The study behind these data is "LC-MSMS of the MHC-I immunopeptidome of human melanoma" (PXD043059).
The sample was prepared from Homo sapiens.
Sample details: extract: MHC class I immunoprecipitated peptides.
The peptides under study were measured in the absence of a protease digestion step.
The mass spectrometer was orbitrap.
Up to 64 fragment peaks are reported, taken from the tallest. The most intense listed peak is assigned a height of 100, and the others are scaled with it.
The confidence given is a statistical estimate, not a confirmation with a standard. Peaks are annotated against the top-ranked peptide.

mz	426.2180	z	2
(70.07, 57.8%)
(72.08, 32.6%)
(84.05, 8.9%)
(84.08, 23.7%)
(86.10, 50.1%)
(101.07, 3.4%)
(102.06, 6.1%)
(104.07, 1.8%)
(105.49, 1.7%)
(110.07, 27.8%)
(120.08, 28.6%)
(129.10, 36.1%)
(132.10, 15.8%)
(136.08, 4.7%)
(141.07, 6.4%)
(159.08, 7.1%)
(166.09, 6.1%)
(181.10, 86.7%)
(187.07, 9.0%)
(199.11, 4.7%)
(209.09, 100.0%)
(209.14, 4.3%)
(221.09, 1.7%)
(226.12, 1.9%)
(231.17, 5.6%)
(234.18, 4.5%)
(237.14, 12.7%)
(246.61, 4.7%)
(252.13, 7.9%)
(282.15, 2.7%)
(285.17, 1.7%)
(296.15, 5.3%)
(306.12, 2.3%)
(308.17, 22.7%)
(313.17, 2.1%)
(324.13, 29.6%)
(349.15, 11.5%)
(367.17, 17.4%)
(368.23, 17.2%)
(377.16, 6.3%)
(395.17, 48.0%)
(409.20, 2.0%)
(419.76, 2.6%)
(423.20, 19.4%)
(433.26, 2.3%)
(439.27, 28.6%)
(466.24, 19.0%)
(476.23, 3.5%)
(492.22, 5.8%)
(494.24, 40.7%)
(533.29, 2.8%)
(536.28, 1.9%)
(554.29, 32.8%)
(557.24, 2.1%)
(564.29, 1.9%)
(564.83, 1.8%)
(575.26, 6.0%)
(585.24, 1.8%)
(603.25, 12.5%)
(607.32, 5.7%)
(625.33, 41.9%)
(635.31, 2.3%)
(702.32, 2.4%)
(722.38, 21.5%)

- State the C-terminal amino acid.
  Leucine or isoleucine, L/I.

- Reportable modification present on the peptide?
  No modification to report.

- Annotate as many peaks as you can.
  70.07 -> imm. P | 72.08 -> imm. V | 84.05 -> imm. E-H2O | 86.10 -> imm. L/I | 102.06 -> a1 | 110.07 -> imm. H | 132.10 -> y1 | 159.08 -> internal-AD-CO | 187.07 -> internal-AD | 199.11 -> a2 | 209.09 -> b2-H2O | 209.14 -> internal-HV-CO | 231.17 -> y2 | 237.14 -> internal-HV | 308.17 -> internal-AHV | 313.17 -> y6²⁺ | 324.13 -> internal-DAH | 368.23 -> y3 | 395.17 -> internal-ADAH | 423.20 -> internal-DAHV | 439.27 -> y4 | 492.22 -> internal-PADAH | 554.29 -> y5 | 603.25 -> b6-H2O | 607.32 -> y6-H2O | 625.33 -> y6 | 702.32 -> b7-H2O | 722.38 -> y7

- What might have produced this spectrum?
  {"EPADAHVL": "high, 99%"}

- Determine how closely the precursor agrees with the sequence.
  The error is +3.5 ppm relative to the theoretical m/z of 426.2165.